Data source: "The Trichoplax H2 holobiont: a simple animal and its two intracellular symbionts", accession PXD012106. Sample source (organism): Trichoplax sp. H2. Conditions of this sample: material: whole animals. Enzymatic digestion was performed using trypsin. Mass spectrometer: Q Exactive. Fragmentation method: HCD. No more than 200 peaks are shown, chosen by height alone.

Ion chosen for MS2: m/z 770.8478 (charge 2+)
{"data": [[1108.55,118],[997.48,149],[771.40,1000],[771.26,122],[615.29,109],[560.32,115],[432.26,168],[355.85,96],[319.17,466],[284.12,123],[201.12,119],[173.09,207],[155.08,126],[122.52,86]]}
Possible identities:
1. ATEDQGDTYQISGR, probable
Backbone bonds with an ion: 4 of 13
Protein: OB domain-containing protein (TRIADDRAFT_32825, B3SBM1)
Stretches of unproven order: A1-T2, E3-Y9, S12-R14
Matched peaks: y3 (319.17) | y4 (432.26) | y5 (560.32) | b2 (173.09) | b2-H2O (155.08) | b3-H2O (284.12) | internal IS (201.12)